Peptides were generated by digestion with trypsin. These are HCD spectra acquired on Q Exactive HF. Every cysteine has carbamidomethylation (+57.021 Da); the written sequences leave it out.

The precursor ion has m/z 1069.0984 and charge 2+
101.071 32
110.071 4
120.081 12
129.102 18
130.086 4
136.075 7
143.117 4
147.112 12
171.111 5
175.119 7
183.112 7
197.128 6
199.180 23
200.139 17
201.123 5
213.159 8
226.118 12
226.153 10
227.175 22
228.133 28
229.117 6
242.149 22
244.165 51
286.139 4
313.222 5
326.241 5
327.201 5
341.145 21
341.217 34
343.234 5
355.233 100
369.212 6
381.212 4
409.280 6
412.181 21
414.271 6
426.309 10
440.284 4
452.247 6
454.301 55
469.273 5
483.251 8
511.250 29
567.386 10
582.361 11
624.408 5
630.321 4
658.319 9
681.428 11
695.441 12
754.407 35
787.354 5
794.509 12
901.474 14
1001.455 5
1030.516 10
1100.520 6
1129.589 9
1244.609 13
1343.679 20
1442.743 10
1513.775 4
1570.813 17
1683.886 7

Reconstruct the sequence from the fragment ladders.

A neutral mass of 2136.182 Da follows from the precursor at m/z 1069.0984 with charge 2+.

The y-ion series, read from the C-terminus, with a start of 19.018 (water plus a proton):
y1 147.112: +128.094 = K
y2 244.165: +97.053 = P
y3 343.234: +99.069 = V
y4 414.271: +71.037 = A
y? 754.407: +340.136 = unidentified residues
y? 901.474: +147.067 = F
y? 1030.516: +129.042 = E
y? 1129.589: +99.073 = V
y? 1244.609: +115.020 = D
y? 1343.679: +99.070 = V
y? 1442.743: +99.064 = V
y? 1513.775: +71.032 = A
y? 1570.813: +57.038 = G
y? 1683.886: +113.073 = L/I
The gap from the last y ion to the whole peptide (MH+) is 453.30, which corresponds to unidentified residues

b series, N-terminal end first, starting from the mass of a proton (1.007):
b2 227.175: +226.168 = tentatively L/I + L/I
b3 355.233: +128.058 = Q
b4 454.301: +99.068 = V
b5 567.386: +113.085 = L/I
b6 624.408: +57.022 = G
b7 695.441: +71.033 = A
b8 794.509: +99.068 = V

These singly charged ions give only part of the sequence: (226.168 Da)QVLGAVVDVEF(340.136 Da)AVPK. L = Leu or Ile.

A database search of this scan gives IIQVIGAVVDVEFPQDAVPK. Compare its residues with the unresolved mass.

226.168 = II (calculated 226.168)
340.136 = PQD (calculated 340.138)
Whole peptide: calculated 2136.183 Da, measured 2136.182.

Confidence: near certain, 99%
Labelled peaks: {"101.071": "immonium Q", "120.081": "immonium F", "129.102": "y1-H2O", "130.086": "y1-NH3", "143.117": "int(IG-CO)", "147.112": "y1", "171.111": "int(IG)", "197.128": "int(VP)", "199.180": "a2", "200.139": "int(QV-CO)", "201.123": "int(VE-CO)", "213.159": "int(VI)", "226.118": "int(PQ)", "226.153": "y2-H2O", "227.175": "b2", "228.133": "int(QV)", "229.117": "int(VE)", "242.149": "int(IQ)", "244.165": "y2", "286.139": "int(DAV)", "327.201": "int(GAVV)", "341.145": "int(PQD)", "341.217": "int(IQV)", "343.234": "y3", "355.233": "b3", "412.181": "int(PQDA)", "414.271": "y4", "454.301": "b4", "511.250": "int(PQDAV)", "567.386": "b5", "624.408": "b6", "695.441": "b7", "754.407": "y7", "794.509": "b8", "901.474": "y8", "1030.516": "y9", "1129.589": "y10", "1244.609": "y11", "1343.679": "y12", "1442.743": "y13", "1513.775": "y14", "1570.813": "y15", "1683.886": "y16"}